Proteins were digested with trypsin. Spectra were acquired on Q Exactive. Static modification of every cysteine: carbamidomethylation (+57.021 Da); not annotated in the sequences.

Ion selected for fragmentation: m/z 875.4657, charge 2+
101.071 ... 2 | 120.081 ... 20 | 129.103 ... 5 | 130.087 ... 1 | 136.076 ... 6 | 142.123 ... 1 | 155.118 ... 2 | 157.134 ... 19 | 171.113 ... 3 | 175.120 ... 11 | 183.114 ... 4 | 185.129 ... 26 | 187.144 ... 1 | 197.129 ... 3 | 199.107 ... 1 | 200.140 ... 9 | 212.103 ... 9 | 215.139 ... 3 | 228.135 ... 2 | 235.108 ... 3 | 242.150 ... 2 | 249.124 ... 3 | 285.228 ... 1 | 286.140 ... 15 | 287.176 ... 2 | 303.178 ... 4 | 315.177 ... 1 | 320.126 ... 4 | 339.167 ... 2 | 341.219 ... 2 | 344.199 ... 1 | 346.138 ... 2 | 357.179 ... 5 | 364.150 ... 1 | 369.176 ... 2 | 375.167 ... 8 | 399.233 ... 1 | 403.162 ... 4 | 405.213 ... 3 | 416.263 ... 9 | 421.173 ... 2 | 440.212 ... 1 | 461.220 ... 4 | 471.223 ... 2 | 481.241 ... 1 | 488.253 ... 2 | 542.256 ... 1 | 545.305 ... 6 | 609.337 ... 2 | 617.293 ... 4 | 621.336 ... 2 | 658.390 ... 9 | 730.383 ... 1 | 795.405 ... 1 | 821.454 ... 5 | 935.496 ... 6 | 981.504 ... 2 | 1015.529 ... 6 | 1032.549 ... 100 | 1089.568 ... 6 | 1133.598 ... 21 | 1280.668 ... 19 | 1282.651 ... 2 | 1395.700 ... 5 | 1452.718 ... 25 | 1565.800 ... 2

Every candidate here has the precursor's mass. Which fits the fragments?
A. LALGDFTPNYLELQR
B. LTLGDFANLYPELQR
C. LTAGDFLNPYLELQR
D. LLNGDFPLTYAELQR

A fits best. Number of matched b and y ions: 14 for A, 6 for B, 8 for C and 5 for D.

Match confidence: firm, 99%
Peak annotations:
Q immonium: 101.071
F immonium: 120.081
Y immonium: 136.076
a2: 157.134
internal LG: 171.113
y1: 175.120
b2: 185.129
internal TP: 199.107
internal PN: 212.103
internal LQ: 242.150
internal FT: 249.124
internal LGD: 286.140
y2: 303.178
internal GDF: 320.126
internal DFT-H2O: 346.138
internal ALGD: 357.179
internal DFT: 364.150
internal PNY: 375.167
y3-NH3: 399.233
y3: 416.263
internal GDFT: 421.173
internal PNYL: 488.253
y4: 545.305
internal PNYLE: 617.293
y5: 658.390
internal PNYLEL: 730.383
y6: 821.454
y7: 935.496
y8-NH3: 1015.529
y8: 1032.549
y9: 1133.598
y10: 1280.668
y11: 1395.700
y12: 1452.718
y13: 1565.800
Likely interfering peptide: NLLDGLTGEAVYTQGISVADKYGNK [z=3] - b2 228.135, b3 341.219, y4 481.241, y5 609.337, y7 795.405, y9 981.504